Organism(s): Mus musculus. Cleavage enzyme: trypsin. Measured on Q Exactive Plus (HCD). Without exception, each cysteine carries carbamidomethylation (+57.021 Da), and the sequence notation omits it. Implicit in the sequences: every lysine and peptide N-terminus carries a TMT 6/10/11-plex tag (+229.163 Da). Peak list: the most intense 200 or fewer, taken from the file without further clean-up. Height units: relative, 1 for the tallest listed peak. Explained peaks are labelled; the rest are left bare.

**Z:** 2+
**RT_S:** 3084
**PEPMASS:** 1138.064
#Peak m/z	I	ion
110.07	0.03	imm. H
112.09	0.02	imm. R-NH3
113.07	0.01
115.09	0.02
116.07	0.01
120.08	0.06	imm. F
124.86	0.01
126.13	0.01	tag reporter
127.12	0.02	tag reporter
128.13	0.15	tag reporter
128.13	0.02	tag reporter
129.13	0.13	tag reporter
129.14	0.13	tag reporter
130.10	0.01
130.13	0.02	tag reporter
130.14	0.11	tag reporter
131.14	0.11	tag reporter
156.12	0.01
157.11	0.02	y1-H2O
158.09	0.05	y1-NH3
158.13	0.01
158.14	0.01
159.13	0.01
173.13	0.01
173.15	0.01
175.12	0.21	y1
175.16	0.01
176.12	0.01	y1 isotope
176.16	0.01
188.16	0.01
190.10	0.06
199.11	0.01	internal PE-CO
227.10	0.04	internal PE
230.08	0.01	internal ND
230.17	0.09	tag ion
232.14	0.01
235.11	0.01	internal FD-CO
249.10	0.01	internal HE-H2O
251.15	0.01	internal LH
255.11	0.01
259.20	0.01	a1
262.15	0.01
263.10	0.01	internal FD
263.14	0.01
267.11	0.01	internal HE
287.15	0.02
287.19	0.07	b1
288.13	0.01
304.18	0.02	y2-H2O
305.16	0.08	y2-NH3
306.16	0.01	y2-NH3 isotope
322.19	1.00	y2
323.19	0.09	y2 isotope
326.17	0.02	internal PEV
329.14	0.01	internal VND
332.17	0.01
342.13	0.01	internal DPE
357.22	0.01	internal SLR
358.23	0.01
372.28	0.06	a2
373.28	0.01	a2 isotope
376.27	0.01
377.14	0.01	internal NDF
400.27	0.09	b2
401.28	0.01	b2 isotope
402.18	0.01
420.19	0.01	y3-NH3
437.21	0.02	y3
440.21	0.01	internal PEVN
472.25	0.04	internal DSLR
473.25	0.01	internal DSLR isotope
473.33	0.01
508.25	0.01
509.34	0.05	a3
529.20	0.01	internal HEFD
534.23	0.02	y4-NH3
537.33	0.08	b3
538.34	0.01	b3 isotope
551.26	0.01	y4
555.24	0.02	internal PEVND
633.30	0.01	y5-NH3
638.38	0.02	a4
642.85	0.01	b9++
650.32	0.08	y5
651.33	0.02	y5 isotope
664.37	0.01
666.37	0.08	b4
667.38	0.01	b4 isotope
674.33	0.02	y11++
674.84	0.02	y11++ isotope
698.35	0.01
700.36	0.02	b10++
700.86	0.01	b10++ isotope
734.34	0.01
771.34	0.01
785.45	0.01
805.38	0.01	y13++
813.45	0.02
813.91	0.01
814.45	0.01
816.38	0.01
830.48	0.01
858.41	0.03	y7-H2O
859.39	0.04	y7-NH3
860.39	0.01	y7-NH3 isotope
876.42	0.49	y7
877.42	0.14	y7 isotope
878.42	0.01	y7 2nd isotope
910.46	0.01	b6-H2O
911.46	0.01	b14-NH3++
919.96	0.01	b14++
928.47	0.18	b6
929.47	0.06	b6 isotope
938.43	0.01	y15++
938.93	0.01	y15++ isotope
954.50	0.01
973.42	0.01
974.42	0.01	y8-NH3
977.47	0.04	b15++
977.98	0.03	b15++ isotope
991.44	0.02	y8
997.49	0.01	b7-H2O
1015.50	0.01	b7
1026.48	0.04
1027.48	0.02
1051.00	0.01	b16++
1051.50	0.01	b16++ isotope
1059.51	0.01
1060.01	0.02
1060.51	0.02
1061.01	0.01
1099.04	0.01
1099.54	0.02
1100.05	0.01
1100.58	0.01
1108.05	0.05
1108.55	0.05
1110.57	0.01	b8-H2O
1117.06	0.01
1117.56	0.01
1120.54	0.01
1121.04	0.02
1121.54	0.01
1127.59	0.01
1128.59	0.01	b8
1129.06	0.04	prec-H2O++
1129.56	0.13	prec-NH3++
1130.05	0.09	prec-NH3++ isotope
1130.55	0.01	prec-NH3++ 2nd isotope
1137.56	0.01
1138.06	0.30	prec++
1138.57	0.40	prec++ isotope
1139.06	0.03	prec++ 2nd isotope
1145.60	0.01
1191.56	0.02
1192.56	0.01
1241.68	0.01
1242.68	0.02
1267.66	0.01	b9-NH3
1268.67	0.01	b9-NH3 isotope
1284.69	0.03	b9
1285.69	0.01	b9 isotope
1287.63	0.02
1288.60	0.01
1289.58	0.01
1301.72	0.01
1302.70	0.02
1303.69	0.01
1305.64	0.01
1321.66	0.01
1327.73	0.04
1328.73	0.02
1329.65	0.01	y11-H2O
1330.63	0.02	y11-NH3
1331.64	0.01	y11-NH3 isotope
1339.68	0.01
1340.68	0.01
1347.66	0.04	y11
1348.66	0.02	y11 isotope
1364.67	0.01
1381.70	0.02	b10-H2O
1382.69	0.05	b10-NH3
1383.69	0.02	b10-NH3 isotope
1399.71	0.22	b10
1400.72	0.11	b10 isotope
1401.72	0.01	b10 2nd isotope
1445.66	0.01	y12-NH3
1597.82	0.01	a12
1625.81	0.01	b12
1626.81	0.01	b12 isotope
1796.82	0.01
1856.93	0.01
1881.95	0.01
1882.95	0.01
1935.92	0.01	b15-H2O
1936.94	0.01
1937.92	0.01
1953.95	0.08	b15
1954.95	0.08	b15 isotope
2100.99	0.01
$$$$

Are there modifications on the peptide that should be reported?
No, there is none to report.

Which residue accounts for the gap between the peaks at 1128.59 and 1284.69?
They sit 156.10 apart, and that matches arginine (R) (residue mass 156.10).

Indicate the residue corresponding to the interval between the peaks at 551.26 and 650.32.
Gap 99.06: valine (V), residue mass 99.07.

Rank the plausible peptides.
GLHEFDSLRDPEVNDFR
Estimated confidence: 99%

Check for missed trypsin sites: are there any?
The peptide has 1, after R9.